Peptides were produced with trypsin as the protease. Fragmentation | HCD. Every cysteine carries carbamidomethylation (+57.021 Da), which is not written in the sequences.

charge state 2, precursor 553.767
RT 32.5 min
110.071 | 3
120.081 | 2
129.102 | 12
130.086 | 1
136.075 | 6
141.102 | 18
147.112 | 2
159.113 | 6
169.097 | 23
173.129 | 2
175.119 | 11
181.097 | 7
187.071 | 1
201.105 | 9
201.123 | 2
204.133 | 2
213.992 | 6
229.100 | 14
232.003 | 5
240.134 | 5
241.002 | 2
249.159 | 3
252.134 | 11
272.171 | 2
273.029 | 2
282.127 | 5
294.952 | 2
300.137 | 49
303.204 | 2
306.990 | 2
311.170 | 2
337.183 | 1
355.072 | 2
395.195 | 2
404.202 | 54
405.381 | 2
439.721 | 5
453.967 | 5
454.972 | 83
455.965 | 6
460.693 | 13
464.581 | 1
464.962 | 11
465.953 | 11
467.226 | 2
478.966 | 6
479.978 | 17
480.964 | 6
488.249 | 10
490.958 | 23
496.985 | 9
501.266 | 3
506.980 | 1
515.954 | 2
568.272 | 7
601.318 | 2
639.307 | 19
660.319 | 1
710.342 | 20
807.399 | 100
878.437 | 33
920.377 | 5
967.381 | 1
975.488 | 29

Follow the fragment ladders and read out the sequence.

Charge 2+ and m/z 553.767 put the neutral mass of the precursor at 1105.519 Da.

y ladder, starting at 19.018 for water plus a proton, read from the C-terminus:
y1 175.119: +156.101 = R
y3 467.226: +292.107 = perhaps E + Y (order unknown)
y4 568.272: +101.046 = T
y5 639.307: +71.035 = A
y6 710.342: +71.035 = A
y7 807.399: +97.057 = P
y8 878.437: +71.038 = A
y9 975.488: +97.051 = P
Between the last y ion and the whole peptide (MH+): 131.04 = M

Reading from the N-terminal end, the b series starts at a proton (1.007):
b2 229.100: +228.093 = perhaps D + L/I, or E + V, or M + P, or N + N (order unknown)
b3 300.137: +71.037 = A

Putting the steps together: MPAPAAT<292.107>R. This is not a full sequence.

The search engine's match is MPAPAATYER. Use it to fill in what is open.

YE weighs 292.106, for the gap of 292.107.
Total: 1105.523 Da calculated, 1105.519 Da from the precursor.

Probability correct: 99%
Ions assigned: 175.12 [y1], 467.23 [y3], 568.27 [y4], 639.31 [y5], 710.34 [y6], 807.40 [y7], 404.20 [y7^2+], 878.44 [y8], 439.72 [y8^2+], 975.49 [y9], 488.25 [y9^2+], 229.10 [b2], 300.14 [b3], 395.20 [y7-H2O^2+], 282.13 [b3-H2O], 201.11 [a2], 141.10 [int. PA-CO], 169.10 [int. PA], 240.13 [int. APA], 311.17 [int. APAA], 136.08 [immonium Y]